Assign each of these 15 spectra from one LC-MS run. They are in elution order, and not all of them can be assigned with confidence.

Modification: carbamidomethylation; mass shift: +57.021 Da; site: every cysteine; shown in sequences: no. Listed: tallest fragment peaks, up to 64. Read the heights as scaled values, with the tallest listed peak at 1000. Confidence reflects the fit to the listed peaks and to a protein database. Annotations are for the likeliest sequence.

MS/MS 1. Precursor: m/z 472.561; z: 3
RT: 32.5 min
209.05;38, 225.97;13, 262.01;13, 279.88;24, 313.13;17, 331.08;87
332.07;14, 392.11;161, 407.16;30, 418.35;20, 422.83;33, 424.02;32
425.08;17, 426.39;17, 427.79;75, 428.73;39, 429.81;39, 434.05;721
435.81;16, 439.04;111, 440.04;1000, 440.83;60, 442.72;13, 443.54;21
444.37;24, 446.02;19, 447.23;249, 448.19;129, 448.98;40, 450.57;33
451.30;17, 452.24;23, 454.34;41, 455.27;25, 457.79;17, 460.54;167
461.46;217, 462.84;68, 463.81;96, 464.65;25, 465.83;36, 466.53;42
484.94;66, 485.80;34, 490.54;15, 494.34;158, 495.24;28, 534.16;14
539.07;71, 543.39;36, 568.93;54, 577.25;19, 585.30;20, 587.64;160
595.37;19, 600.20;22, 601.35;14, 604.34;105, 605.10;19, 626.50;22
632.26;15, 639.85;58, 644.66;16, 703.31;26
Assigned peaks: 331.08 [y3 +PSK], 418.35 [y4 +S], 484.94 [y9²⁺], 568.93 [y11²⁺ +PA], 604.34 [y12²⁺ +A], 639.85 [y13²⁺ +A], 209.05 [b2 +HA], 703.31 [b8], 494.34 [b11-H3PO4²⁺], 440.04 [prec-H3PO4³⁺]
What it could be:
1. HAAPAPSAKS[Phospho]SPSK, tentative, 55%
2. HAAPAPSAKSS[Phospho]PSK, doubtful, 35%
3. HAAPAPS[Phospho]AKSSPSK, doubtful, 5%

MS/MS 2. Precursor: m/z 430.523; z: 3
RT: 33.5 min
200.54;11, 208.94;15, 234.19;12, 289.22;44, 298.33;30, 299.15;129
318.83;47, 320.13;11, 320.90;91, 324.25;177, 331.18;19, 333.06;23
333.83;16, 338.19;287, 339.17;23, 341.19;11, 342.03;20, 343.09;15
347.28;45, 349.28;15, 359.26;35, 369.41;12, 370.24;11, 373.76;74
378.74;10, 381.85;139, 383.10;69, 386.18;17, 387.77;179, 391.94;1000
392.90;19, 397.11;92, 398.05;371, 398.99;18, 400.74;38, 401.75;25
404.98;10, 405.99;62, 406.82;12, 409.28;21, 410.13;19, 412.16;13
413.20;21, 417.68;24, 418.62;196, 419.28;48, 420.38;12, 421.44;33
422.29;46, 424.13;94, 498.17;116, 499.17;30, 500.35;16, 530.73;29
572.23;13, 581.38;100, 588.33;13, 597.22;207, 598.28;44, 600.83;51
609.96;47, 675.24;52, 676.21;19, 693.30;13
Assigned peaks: 498.17 [y4], 597.22 [y5 +V], 299.15 [y5²⁺], 530.73 [y9²⁺], 581.38 [y10²⁺ +T], 609.96 [y11²⁺ +G], 347.28 [b7²⁺], 397.11 [b8²⁺ +V], 417.68 [y8-H3PO4²⁺], 298.33 [b7-H3PO4²⁺], 338.19 [b7-H2O²⁺], 398.05 [prec-H3PO4³⁺], 598.28 [y5 iso1]
What it could be:
1. AGTKS[Phospho]PAVS[Phospho]PSK, fairly confident, 95%

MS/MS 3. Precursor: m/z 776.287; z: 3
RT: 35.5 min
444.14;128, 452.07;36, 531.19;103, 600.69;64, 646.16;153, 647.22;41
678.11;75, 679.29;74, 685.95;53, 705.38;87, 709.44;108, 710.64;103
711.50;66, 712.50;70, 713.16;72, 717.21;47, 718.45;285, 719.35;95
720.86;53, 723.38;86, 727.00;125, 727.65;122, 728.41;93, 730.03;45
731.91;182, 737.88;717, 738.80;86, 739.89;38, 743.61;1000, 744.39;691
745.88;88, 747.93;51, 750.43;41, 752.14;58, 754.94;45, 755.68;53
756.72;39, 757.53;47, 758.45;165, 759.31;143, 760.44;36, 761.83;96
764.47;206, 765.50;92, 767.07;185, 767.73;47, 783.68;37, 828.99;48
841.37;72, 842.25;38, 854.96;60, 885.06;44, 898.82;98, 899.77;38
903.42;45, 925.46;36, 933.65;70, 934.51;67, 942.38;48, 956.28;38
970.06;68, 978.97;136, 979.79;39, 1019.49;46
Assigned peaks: 444.14 [y4], 531.19 [y5 +S], 646.16 [y6 +D], 903.42 [y8 +QE], 713.16 [b6], 956.28 [b9 +AGD], 898.82 [b16²⁺], 723.38 [y14-H3PO4²⁺], 727.65 [b14-H3PO4²⁺], 743.61 [prec-H3PO4³⁺], 647.22 [y6 iso1]
What it could be:
1. RQSSSS[Phospho]AGDS[Phospho]DGEQEDSPATR, doubtful, 30%
2. RQSS[Phospho]SSAGDS[Phospho]DGEQEDSPATR, doubtful, 20%
3. RQSSS[Phospho]SAGDS[Phospho]DGEQEDSPATR, doubtful, 15%
4. RQS[Phospho]SSSAGDS[Phospho]DGEQEDSPATR, doubtful, 10%
5. anything else, doubtful, 25%

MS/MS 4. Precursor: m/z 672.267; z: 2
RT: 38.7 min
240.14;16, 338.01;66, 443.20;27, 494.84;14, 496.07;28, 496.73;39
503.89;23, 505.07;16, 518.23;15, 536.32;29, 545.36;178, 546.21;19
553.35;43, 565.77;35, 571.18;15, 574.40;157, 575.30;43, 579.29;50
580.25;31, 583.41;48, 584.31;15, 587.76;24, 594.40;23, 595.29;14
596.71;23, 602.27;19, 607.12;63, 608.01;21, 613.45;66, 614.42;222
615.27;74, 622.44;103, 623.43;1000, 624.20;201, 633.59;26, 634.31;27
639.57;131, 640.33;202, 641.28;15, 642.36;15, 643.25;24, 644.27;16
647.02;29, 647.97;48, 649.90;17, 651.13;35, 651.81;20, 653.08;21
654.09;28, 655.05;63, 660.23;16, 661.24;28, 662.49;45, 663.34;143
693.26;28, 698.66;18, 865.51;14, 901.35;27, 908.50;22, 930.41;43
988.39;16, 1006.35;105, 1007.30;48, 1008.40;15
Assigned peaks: 443.20 [y3 +S[Phospho]EK], 693.26 [y5 +IH], 1006.35 [y8 +PTD], 503.89 [y8²⁺], 594.40 [y9²⁺ +T[Phospho]], 338.01 [b3 +VGT[Phospho]], 536.32 [b5 +PT], 651.13 [b6 +D], 901.35 [b8 +IH], 595.29 [y5-H3PO4], 908.50 [y8-H3PO4], 545.36 [y9-H3PO4²⁺], 240.14 [b3-H3PO4], 553.35 [b6-H3PO4], 623.43 [prec-H3PO4²⁺], 663.34 [prec-H2O²⁺], 1007.30 [y8 iso1]
What it could be:
1. VGT[Phospho]PTDIHS[Phospho]EK, confident, 99%

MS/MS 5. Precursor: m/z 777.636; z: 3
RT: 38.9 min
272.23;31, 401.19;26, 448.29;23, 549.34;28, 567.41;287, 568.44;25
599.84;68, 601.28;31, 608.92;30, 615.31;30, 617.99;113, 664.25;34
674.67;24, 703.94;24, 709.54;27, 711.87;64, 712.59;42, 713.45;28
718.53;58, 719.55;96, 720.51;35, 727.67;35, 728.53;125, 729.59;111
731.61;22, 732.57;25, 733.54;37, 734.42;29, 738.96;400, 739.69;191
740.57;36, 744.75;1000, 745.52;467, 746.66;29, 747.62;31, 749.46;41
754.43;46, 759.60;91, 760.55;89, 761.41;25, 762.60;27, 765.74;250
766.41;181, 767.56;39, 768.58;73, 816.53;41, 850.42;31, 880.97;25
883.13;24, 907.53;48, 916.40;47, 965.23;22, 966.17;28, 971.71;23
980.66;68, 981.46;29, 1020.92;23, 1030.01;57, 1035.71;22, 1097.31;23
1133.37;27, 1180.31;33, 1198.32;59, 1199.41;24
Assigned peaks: 448.29 [y4], 907.53 [y8], 567.41 [y10²⁺ +PE], 617.99 [y11²⁺ +T], 980.66 [y18²⁺], 615.31 [b5], 759.60 [b7 +SG], 816.53 [b8 +G], 709.54 [y13-H3PO4²⁺], 766.41 [y15-H3PO4²⁺], 1030.01 [b20-H3PO4²⁺], 744.75 [prec-H3PO4³⁺]
What it could be:
1. LEEQDSGGS[Phospho]NTPEQDDTSEGR, tentative, 50%
2. LEEQDS[Phospho]GGSNTPEQDDTSEGR, tentative, 45%

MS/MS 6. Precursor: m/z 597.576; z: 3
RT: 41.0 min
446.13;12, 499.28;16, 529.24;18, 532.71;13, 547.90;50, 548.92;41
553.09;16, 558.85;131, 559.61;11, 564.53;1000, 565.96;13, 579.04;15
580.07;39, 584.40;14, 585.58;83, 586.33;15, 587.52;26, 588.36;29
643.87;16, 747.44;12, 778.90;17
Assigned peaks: 588.36 [b6-H2O], 558.85 [b11-H3PO4²⁺], 564.53 [prec-H3PO4³⁺]
What it could be:
1. SENSSTQSS[Phospho]PEMPTTK, doubtful, 35%
2. SENSSTQS[Phospho]SPEMPTTK, doubtful, 10%
3. anything else, tentative, 55%

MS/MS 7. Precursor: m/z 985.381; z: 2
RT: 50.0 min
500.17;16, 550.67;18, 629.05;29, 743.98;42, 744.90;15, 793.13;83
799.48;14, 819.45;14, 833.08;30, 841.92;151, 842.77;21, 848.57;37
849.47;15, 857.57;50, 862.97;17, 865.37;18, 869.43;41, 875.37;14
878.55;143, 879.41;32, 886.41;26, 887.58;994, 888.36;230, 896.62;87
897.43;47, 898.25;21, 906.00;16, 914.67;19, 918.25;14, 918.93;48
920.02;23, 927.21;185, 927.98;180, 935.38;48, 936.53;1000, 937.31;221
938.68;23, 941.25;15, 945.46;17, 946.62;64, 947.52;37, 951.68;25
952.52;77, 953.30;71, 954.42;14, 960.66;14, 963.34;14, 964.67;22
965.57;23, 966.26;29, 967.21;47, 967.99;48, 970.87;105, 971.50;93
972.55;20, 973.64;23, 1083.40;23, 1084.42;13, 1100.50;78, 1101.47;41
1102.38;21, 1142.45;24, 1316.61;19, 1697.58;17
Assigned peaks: 1083.40 [y8], 629.05 [b6], 887.58 [b8 +EE], 857.57 [y14-H3PO4²⁺], 869.43 [b8-H2O], 1697.58 [b15-H3PO4], 841.92 [y13²⁺ or b14²⁺], 936.53 [prec-H3PO4²⁺], 1084.42 [y8 iso1]
What it could be:
1. TGEPDEEEGTFRS[Phospho]S[Phospho]IR, doubtful, 35%
2. TGEPDEEEGT[Phospho]FRSS[Phospho]IR, doubtful, 30%
3. TGEPDEEEGT[Phospho]FRS[Phospho]SIR, doubtful, 30%

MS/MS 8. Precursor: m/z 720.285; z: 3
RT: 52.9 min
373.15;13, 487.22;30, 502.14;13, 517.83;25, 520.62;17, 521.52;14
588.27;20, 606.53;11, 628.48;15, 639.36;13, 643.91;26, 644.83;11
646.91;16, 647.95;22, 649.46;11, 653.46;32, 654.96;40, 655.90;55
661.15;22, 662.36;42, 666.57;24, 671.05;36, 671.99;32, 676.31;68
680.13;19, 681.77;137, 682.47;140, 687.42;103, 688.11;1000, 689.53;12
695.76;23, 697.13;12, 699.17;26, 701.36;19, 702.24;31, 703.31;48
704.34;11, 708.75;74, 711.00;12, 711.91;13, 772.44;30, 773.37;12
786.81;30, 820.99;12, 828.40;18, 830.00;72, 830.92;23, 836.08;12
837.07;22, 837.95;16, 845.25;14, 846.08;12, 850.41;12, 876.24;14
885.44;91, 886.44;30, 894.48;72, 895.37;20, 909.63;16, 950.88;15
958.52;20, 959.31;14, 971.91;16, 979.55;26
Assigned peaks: 958.52 [y15²⁺], 702.24 [b6], 786.81 [b13²⁺], 688.11 [prec-H3PO4³⁺]
What it could be:
1. DQFGS[Phospho]SHS[Phospho]LPEVQQHM[Oxidation]R, tentative, 40%
2. DQFGS[Phospho]S[Phospho]HSLPEVQQHM[Oxidation]R, doubtful, 25%
3. DQFGSS[Phospho]HS[Phospho]LPEVQQHM[Oxidation]R, doubtful, 20%

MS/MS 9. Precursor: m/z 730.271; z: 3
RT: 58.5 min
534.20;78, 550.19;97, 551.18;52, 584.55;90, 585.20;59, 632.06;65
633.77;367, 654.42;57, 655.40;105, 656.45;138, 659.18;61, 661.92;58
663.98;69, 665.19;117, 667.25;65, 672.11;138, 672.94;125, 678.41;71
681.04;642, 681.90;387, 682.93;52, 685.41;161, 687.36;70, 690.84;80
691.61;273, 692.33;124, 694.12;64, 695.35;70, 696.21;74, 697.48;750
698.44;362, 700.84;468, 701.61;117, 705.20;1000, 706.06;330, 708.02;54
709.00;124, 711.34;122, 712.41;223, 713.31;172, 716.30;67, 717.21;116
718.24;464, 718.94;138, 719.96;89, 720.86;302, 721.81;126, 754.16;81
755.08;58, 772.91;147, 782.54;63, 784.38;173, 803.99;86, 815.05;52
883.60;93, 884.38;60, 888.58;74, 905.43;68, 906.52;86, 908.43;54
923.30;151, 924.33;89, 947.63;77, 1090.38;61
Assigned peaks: 550.19 [y9²⁺], 633.77 [y10²⁺ +S[Phospho]], 784.38 [y13²⁺ +STI], 923.30 [b9], 1090.38 [b10 +S[Phospho]], 534.20 [b5-NH3], 720.86 [b14-H3PO4²⁺], 697.48 [prec-H3PO4³⁺], 924.33 [b9 iso1]
What it could be:
1. DYNASASTIS[Phospho]PPSS[Phospho]MEEDK, tentative, 50%
2. DYNASASTIS[Phospho]PPS[Phospho]SMEEDK, tentative, 40%

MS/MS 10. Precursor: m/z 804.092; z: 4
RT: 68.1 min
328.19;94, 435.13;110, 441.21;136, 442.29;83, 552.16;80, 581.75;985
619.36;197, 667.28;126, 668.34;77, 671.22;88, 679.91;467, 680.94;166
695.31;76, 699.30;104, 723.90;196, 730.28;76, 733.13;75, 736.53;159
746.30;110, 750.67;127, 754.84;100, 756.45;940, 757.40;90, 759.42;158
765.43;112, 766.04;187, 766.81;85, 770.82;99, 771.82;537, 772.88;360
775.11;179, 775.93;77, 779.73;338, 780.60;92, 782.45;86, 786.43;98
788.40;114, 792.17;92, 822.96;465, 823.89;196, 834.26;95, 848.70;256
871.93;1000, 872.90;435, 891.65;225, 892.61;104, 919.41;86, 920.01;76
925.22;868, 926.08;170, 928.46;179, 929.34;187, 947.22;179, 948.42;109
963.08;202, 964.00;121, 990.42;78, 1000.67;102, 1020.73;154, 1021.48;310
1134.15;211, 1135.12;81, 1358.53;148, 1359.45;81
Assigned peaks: 779.73 [y12²⁺], 822.96 [y13²⁺ +S], 871.93 [y14²⁺ +P], 581.75 [y14³⁺], 928.46 [y15²⁺ +L], 619.36 [y15³⁺], 1134.15 [y19²⁺], 756.45 [y19³⁺], 891.65 [y22³⁺ +EEM[Oxidation]], 925.22 [y23³⁺ +T], 1000.67 [y25³⁺ +II], 328.19 [b3 +VDI], 441.21 [b4 +I], 671.22 [b6 +TE], 1358.53 [b12], 679.91 [b12²⁺], 736.53 [b13²⁺ +L], 782.45 [b7-H2O], 929.34 [b8-H2O], 1359.45 [b12 iso1]
What it could be:
1. VDIITEEM[Oxidation]PENALPSDEDDKDPNDPY[Phospho]R, leaning, 70%
2. VDIITEEM[Oxidation]PENALPS[Phospho]DEDDKDPNDPYR, doubtful, 25%

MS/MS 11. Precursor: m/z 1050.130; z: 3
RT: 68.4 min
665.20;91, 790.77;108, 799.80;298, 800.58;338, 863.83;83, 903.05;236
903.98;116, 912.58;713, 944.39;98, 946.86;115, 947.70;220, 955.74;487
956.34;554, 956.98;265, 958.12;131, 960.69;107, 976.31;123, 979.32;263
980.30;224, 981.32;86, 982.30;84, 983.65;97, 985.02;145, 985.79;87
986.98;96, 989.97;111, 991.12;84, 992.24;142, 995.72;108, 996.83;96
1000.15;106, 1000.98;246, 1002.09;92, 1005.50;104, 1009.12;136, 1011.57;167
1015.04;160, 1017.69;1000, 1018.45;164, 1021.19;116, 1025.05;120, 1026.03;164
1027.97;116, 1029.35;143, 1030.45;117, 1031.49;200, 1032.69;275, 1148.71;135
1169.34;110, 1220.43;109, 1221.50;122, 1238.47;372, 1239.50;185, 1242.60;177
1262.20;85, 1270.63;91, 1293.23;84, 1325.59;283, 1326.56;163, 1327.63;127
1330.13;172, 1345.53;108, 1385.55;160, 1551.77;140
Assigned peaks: 665.20 [y6], 1345.53 [y12], 799.80 [y14²⁺ +PR], 863.83 [y16²⁺ +GA], 912.58 [y17²⁺ +P], 956.34 [y18²⁺ +S], 1148.71 [y22²⁺], 1238.47 [b11], 1325.59 [b12 +S], 1169.34 [b22²⁺], 1242.60 [b23²⁺ +M[Oxidation]], 1293.23 [b24²⁺ +T], 1221.50 [b11-NH3], 1017.69 [prec-H3PO4³⁺], 1239.50 [b11 iso1], 1326.56 [b12 iso1]
What it could be:
1. QVVEYYASQGISPGAPRPST[Phospho]PAM[Oxidation]TPSPS[Phospho]P, doubtful, 25%
2. QVVEYYASQGISPGAPRPST[Phospho]PAM[Oxidation]TPS[Phospho]PSP, doubtful, 20%
3. QVVEYYASQGISPGAPRPS[Phospho]TPAM[Oxidation]TPSPS[Phospho]P, doubtful, 20%
4. QVVEYYASQGISPGAPRPS[Phospho]TPAM[Oxidation]TPS[Phospho]PSP, doubtful, 15%
5. anything else, doubtful, 20%

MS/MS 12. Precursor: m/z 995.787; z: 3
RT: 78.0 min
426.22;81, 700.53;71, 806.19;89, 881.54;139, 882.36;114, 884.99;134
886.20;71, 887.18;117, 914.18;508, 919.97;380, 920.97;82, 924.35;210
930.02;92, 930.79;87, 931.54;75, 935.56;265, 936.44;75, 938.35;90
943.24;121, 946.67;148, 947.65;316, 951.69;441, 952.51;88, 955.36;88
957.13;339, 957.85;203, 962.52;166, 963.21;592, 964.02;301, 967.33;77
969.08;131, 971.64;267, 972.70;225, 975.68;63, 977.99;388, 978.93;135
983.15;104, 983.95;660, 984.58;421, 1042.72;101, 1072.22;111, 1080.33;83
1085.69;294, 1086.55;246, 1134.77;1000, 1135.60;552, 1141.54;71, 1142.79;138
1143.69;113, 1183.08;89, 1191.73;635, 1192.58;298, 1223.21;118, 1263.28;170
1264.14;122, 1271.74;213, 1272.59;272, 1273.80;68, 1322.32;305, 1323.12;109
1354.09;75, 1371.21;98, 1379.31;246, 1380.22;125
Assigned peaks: 1141.54 [y9], 806.19 [y13²⁺], 884.99 [y15²⁺ +GT], 935.56 [y16²⁺ +T], 1042.72 [y18²⁺ +TI], 1134.77 [y20²⁺ +PS], 1191.73 [y21²⁺ +N], 1271.74 [y22²⁺ +C], 1322.32 [y23²⁺ +T], 1379.31 [y24²⁺ +N], 919.97 [y24³⁺], 700.53 [y12-H3PO4²⁺], 943.24 [y17-H3PO4²⁺], 983.15 [y17-H2O²⁺], 1142.79 [y21-H3PO4²⁺], 426.22 [b4-H2O], 1371.21 [b25-H3PO4²⁺], 963.21 [prec-H3PO4³⁺]
What it could be:
1. EVNTCNPSTITGTLSRLS[Phospho]LDEDEEPK, leaning, 65%
2. EVNTCNPSTITGTLS[Phospho]RLSLDEDEEPK, doubtful, 20%
3. EVNTCNPSTITGT[Phospho]LSRLSLDEDEEPK, doubtful, 10%

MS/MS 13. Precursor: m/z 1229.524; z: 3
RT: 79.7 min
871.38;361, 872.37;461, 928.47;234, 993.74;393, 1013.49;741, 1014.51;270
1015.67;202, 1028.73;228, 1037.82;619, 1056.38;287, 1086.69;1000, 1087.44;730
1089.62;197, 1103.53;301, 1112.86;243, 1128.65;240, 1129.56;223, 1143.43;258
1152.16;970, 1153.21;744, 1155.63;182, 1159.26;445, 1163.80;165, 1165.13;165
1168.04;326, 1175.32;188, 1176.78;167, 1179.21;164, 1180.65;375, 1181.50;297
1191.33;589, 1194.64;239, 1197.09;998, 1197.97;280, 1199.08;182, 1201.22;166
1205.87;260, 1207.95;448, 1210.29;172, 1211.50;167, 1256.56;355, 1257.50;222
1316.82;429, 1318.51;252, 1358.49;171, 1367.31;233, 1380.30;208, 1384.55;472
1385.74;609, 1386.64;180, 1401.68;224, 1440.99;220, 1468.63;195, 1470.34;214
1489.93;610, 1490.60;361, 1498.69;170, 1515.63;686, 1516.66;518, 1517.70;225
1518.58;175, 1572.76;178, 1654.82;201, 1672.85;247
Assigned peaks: 1013.49 [y10], 1128.65 [y11 +D], 1037.82 [y19²⁺], 1086.69 [y20²⁺ +P], 1152.16 [y21²⁺ +M], 1380.30 [y25²⁺], 928.47 [b9], 1056.38 [b10 +Q], 1143.43 [b11 +S], 1256.56 [b12 +L], 1384.55 [b13 +Q], 1515.63 [b14 +M], 1498.69 [b14-NH3], 1087.44 [b20-H2O²⁺], 1197.09 [prec-H3PO4³⁺], 1014.51 [y10 iso1], 1257.50 [b12 iso1], 1516.66 [b14 iso1]
What it could be:
1. EVDPSTGELQSLQMPES[Phospho]EGPSS[Phospho]LDPSQEGPTGLK, tentative, 40%
2. EVDPSTGELQSLQMPES[Phospho]EGPS[Phospho]SLDPSQEGPTGLK, doubtful, 30%
3. EVDPSTGELQSLQMPESEGPS[Phospho]S[Phospho]LDPSQEGPTGLK, doubtful, 15%
4. anything else, doubtful, 15%

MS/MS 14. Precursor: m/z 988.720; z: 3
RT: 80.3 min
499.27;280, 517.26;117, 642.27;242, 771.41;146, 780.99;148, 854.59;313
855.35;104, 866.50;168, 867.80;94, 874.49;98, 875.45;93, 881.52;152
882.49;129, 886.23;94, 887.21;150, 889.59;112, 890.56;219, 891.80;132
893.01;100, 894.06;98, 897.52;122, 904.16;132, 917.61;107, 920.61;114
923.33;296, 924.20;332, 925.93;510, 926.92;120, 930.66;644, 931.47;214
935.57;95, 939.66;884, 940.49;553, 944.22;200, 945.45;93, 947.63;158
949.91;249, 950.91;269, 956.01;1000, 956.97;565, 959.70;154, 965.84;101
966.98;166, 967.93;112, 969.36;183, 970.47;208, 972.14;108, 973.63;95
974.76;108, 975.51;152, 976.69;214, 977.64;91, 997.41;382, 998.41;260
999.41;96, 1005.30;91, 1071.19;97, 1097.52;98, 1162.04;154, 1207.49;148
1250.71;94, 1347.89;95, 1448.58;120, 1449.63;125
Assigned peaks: 642.27 [y5], 771.41 [y6 +E], 997.41 [y8 +PE], 1207.49 [y10 +PL], 780.99 [y13²⁺ +SHE], 854.59 [y14²⁺ +F], 947.63 [y16²⁺ +SV], 1005.30 [y17²⁺ +D], 1071.19 [b9], 1097.52 [b19²⁺], 1162.04 [b20²⁺ +E], 935.57 [b17-H3PO4²⁺], 975.51 [b17-H2O²⁺], 904.16 [y15²⁺ or y23³⁺], 956.01 [prec-H3PO4³⁺], 998.41 [y8 iso1]
What it could be:
1. SS[Phospho]TCS[Phospho]SGEDSVFSHEPLPEEPCLPR, doubtful, 10%
2. SS[Phospho]TCSS[Phospho]GEDSVFSHEPLPEEPCLPR, doubtful, 10%
3. S[Phospho]STCS[Phospho]SGEDSVFSHEPLPEEPCLPR, doubtful, 10%
4. S[Phospho]STCSS[Phospho]GEDSVFSHEPLPEEPCLPR, doubtful, 10%
5. anything else, tentative, 60%

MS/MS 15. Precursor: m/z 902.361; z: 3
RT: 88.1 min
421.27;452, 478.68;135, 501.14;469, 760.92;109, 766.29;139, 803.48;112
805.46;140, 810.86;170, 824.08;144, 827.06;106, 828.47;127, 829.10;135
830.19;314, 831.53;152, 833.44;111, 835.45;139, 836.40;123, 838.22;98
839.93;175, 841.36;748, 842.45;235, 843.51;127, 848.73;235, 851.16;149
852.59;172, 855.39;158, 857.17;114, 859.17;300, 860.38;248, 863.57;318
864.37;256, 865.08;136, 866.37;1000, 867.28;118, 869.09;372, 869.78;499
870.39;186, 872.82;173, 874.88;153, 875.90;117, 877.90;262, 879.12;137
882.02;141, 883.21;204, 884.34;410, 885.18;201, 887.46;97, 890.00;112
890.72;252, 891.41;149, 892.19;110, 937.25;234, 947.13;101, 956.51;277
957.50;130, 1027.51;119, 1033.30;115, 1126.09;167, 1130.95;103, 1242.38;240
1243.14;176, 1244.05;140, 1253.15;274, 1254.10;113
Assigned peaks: 501.14 [y5], 841.36 [y8 +PEN], 421.27 [y8²⁺], 956.51 [y9 +D], 1027.51 [y10 +A], 839.93 [b16²⁺], 866.37 [b17-H2O²⁺], 1130.95 [b23-H3PO4²⁺], 884.34 [b18-H3PO4²⁺ or a8], 869.78 [prec-H3PO4³⁺], 842.45 [y8 iso1], 957.50 [y9 iso1]
What it could be:
1. [Acetyl]-AS[Phospho]PGSGFWSFGSEDGSADPENPGTAR, doubtful, 25%
2. [Acetyl]-ASPGSGFWS[Phospho]FGSEDGSADPENPGTAR, doubtful, 20%
3. [Acetyl]-ASPGS[Phospho]GFWSFGSEDGSADPENPGTAR, doubtful, 10%
4. anything else, tentative, 45%

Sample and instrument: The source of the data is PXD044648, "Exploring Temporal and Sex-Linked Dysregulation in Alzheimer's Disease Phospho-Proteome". Sample: Mus musculus. Hippocampus lysed in 2% SDS with protease/phosphatase inhibitors, FASP digestion with LysC/trypsin, C18 desalting, TiO2 phosphopeptide enrichment; 300 ng injected, randomized; NanoAcquity UPLC with Orbitrap Elite LC-MS/MS. Sample details: material: hippocampus; time: 9 months of age; extract: TiO2-enriched phosphopeptides. The proteins were cleaved with trypsin. MS instrument: LTQ Orbitrap Elite | fragmentation: CID. Low-resolution MS/MS; allow 0.5 m/z on fragment masses.